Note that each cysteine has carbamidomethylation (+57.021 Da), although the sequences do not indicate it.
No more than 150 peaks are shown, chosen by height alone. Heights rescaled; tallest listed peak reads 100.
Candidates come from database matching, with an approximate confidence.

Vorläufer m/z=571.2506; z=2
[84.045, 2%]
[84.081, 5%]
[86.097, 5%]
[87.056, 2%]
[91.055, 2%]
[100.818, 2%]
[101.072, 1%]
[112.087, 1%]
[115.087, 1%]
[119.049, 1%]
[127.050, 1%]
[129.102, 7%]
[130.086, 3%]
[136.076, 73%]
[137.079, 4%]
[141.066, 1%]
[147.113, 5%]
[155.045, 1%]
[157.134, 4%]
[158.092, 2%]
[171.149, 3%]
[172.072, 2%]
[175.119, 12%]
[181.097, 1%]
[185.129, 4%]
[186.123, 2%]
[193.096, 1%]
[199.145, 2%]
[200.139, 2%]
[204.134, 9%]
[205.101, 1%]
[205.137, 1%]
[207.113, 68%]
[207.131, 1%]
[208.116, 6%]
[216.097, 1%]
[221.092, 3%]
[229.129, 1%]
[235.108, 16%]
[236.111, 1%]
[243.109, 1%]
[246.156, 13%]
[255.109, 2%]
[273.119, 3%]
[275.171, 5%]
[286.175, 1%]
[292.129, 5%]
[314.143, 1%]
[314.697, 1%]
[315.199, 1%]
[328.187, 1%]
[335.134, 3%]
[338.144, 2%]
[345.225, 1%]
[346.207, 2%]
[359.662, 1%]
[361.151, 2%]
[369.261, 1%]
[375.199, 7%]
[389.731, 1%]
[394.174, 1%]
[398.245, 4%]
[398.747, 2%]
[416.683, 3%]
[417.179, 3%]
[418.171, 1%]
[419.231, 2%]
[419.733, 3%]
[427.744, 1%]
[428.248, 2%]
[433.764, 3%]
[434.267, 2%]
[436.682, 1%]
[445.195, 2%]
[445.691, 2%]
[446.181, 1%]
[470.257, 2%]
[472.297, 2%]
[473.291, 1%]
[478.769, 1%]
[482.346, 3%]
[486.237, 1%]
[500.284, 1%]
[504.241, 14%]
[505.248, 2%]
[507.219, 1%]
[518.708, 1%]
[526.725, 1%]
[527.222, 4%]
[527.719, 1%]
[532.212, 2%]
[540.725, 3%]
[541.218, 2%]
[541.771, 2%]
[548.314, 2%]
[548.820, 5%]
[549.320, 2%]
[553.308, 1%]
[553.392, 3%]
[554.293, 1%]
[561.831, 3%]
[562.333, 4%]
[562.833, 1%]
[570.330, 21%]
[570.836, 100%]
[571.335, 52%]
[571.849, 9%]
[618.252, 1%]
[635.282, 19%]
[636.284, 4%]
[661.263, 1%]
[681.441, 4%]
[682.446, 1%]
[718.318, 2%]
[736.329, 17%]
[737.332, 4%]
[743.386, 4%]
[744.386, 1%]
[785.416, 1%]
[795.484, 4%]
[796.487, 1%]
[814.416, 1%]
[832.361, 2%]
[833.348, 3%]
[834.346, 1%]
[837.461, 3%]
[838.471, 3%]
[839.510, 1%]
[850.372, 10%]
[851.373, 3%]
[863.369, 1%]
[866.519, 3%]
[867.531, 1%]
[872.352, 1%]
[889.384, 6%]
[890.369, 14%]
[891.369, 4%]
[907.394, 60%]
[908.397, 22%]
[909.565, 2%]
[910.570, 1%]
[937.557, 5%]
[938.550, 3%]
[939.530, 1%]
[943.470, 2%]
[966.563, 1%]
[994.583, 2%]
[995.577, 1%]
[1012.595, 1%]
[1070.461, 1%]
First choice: AYGNTMEEAR
Confidence in the match: 0.99
Mods: none; Elemental formula: C46H72N14O18S; Precursor error: -0.3 ppm; Matched intensity: 53%; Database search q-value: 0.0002; Protein match: Peptidase family M49 (PBR_0117, D8DXT4); Neutral mass: 1140.487 Da
Interpreted peaks:
175.119: y1
246.156: y2
375.199: y3
504.241: y4
635.282: y5
736.329: y6
850.372: y7
907.394: y8
1070.461: y9
235.108: b2
292.129: b3
507.219: b5
158.092: y1-NH3
229.129: y2-NH3
618.252: y5-NH3
718.318: y6-H2O
359.662: y6-H2O^2+
832.361: y7-H2O
833.348: y7-NH3
416.683: y7-H2O^2+
417.179: y7-NH3^2+
889.384: y8-H2O
890.369: y8-NH3
445.195: y8-H2O^2+
445.691: y8-NH3^2+
526.725: y9-H2O^2+
527.222: y9-NH3^2+
207.113: a2
172.072: internal-GN
193.096: internal-YG-CO
216.097: internal-NT
221.092: internal-YG
255.109: internal-GNT-H2O
273.119: internal-GNT
335.134: internal-YGN
84.045: imm E-H2O
87.056: imm N
112.087: imm R-NH3
136.076: imm Y
137.079: imm Y isotope
208.116: a2 isotope
236.111: b2 isotope
505.248: y4 isotope
527.719: y9-NH3^2+ isotope
636.284: y5 isotope
737.332: y6 isotope
834.346: y7-NH3 isotope
851.373: y7 isotope
891.369: y8-NH3 isotope
908.397: y8 isotope

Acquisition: organism=Segatella baroniae B14. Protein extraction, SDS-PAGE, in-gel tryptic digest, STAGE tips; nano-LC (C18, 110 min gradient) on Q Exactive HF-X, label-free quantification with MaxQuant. Sample conditions: strain: B14; material: cells; medium: M2-B. Protein digestion was performed with trypsin. The peptide ions were fragmented by HCD.